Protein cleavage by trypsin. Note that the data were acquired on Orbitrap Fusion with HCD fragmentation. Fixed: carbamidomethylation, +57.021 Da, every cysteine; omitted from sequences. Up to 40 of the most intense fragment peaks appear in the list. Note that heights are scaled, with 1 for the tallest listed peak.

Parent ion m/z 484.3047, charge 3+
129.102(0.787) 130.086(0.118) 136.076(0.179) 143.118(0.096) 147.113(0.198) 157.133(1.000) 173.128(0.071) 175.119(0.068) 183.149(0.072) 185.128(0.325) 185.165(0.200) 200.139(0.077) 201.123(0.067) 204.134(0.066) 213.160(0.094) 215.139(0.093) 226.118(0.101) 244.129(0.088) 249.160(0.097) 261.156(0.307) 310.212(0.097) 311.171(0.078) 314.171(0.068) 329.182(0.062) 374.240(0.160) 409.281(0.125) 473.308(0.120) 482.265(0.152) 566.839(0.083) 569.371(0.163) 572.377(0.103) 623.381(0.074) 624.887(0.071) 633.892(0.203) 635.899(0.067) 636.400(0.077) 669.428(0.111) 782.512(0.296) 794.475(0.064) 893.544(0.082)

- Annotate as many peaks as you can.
  129.10 [y1-H2O], 130.09 [y1-NH3], 147.11 [y1], 157.13 [a2], 185.13 [b2], 185.17 [internal-IV-CO], 213.16 [internal-IV], 244.13 [y2-NH3], 261.16 [y2], 310.21 [internal-PIV], 314.17 [b3], 374.24 [y3], 409.28 [internal-PIVV], 473.31 [y4], 569.37 [y11++], 572.38 [y5], 624.89 [y12-H2O++], 633.89 [y12++], 782.51 [y7]

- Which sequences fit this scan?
  ALEAGVKPIVVINK
Assignment confidence: 0.99

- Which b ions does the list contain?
  b2 and b3.